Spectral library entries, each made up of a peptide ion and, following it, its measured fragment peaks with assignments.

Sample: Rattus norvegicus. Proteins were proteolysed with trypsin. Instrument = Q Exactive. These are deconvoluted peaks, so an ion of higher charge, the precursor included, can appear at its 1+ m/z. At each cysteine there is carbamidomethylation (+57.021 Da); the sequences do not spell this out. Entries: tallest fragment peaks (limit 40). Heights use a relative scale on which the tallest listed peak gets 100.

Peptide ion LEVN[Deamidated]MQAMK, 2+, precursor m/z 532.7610
[84.05, 6] (E-H2O immonium)
[84.08, 8] (K-NH3 immonium)
[86.10, 100] (L/I immonium)
[88.04, 3]
[101.07, 5] (Q immonium)
[102.06, 11] (E immonium)
[104.05, 7] (M immonium)
[110.07, 7]
[112.09, 5]
[120.08, 5]
[129.10, 10] (y1-H2O)
[130.09, 4] (y1-NH3)
[133.06, 4]
[136.08, 6]
[147.11, 12] (y1)
[158.09, 6]
[175.12, 22]
[197.13, 3]
[201.12, 5]
[215.14, 52] (a2)
[237.12, 3]
[243.13, 26] (b2)
[244.09, 7]
[255.11, 3]
[260.11, 3] (internal MQ)
[272.13, 8]
[278.15, 7] (y2)
[288.20, 6]
[326.13, 3]
[331.14, 4] (internal MQA)
[349.19, 9] (y3)
[375.13, 7] (internal N[Deamidated]MQ)
[417.22, 26]
[446.17, 6] (internal N[Deamidated]MQA)
[477.25, 3] (y4)
[545.23, 5]
[608.29, 9] (y5)
[723.31, 7] (y6)
[822.39, 11] (y7)
[951.43, 3] (y8)
Certainty: confident

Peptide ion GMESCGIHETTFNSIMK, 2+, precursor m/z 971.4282
[147.11, 40] (y1)
[161.07, 28] (a2)
[175.12, 8]
[189.07, 32] (b2)
[202.08, 8] (internal NS)
[260.14, 11] (y2-H2O)
[267.11, 11] (internal HE)
[278.15, 83] (y2)
[318.11, 13] (b3)
[391.24, 9] (y3)
[478.27, 15] (y4)
[592.31, 13] (y5)
[658.35, 11]
[739.38, 12] (y6)
[769.36, 9] (y13(2+))
[812.87, 13] (y14(2+))
[840.43, 12] (y7)
[872.33, 22] (b8)
[877.39, 8] (y15(2+))
[912.41, 8]
[941.48, 26] (y8)
[987.44, 7]
[1001.38, 15] (b9)
[1070.52, 37] (y9)
[1084.42, 8] (b10-H2O)
[1102.43, 16] (b10)
[1190.57, 7] (y10-NH3)
[1203.46, 12] (b11)
[1207.57, 100] (y10)
[1346.56, 11]
[1350.55, 10] (b12)
[1377.67, 11] (y12)
[1464.58, 17] (b13)
[1533.61, 29] (b14-H2O)
[1537.72, 15] (y13)
[1551.63, 27] (b14)
[1624.75, 11] (y14)
[1664.72, 15] (b15)
[1923.83, 13]
[1941.83, 82] (parent)
Certainty: confident

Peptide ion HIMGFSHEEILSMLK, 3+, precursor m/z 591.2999
[129.10, 27] (y1-H2O)
[130.09, 31] (y1-NH3)
[133.09, 29]
[136.08, 8]
[138.07, 6]
[147.11, 26] (y1)
[157.10, 6]
[166.09, 10]
[175.12, 7]
[177.11, 7]
[178.13, 14]
[183.15, 6]
[197.13, 6]
[201.12, 6] (internal LS)
[215.14, 9]
[223.15, 65] (a2)
[251.15, 43] (b2)
[260.20, 15] (y2)
[301.14, 7]
[314.08, 100]
[364.18, 8] (b3-H2O)
[405.69, 9] (b7(2+))
[478.27, 9] (y4)
[560.23, 6]
[673.31, 16] (b6)
[682.33, 7]
[691.34, 6]
[775.36, 6]
[818.31, 12]
[931.40, 10]
[939.41, 28] (b8)
[962.52, 7] (y8)
[1040.46, 8] (a9)
[1044.48, 6]
[1068.45, 85] (b9)
[1113.49, 6]
[1122.55, 10]
[1153.54, 13] (a10)
[1181.54, 52] (b10)
[1521.75, 7] (y13)
Certainty: confident